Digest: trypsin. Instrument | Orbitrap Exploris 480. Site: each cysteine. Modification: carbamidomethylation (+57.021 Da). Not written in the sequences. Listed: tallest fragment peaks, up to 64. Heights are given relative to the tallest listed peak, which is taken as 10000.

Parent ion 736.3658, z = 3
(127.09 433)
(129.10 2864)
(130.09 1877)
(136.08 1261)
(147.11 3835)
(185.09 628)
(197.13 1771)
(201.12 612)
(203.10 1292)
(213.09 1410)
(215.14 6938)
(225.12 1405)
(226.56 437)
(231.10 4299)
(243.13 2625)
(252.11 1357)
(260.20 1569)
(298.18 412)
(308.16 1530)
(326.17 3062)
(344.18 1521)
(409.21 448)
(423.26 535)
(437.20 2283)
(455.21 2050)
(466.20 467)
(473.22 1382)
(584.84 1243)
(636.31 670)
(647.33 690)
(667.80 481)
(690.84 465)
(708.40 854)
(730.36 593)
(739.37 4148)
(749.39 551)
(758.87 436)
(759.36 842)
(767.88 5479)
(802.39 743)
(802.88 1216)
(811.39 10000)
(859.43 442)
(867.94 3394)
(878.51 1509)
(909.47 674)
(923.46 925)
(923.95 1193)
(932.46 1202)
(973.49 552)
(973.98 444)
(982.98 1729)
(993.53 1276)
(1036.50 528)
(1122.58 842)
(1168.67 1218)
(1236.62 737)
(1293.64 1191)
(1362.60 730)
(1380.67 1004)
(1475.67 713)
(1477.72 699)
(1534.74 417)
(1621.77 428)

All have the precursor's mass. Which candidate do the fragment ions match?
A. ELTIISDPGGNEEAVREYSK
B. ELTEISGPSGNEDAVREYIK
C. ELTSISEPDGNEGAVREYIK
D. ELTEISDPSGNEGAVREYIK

B fits best.

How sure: 99%
Peak annotations:
y1-H2O	129.10
y1-NH3	130.09
immonium Y	136.08
y1	147.11
PS internal	185.09
IS internal	201.12
TE-CO internal	203.10
TE-H2O internal	213.09
a2	215.14
b2-H2O	225.12
TE internal	231.10
b2	243.13
y2	260.20
b3-H2O	326.17
b3	344.18
y3	423.26
b4-H2O	455.21
b4	473.22
y11²⁺	647.33
y12²⁺	690.84
y5	708.40
b7	730.36
y13²⁺	739.37
y14-H2O²⁺	758.87
y14-NH3²⁺	759.36
y14²⁺	767.88
y15-H2O²⁺	802.39
y15-NH3²⁺	802.88
y15²⁺	811.39
y16-NH3²⁺	859.43
y16²⁺	867.94
y7	878.51
y17-H2O²⁺	923.46
y17-H2O²⁺+i	923.95
y17²⁺	932.46
y18-H2O²⁺	973.98
y18²⁺	982.98
y8	993.53
y9	1122.58
y10	1236.62
y11	1293.64
y12	1380.67
y13	1477.72
y14	1534.74
y15	1621.77
Likely co-fragmented peptide: HNVDLGLATDPDADRVGVVIK (3+, m/z 735.39): b2 252.11, b4 466.20, b6 636.31, b7 749.39, b10 1036.50, y11 1168.67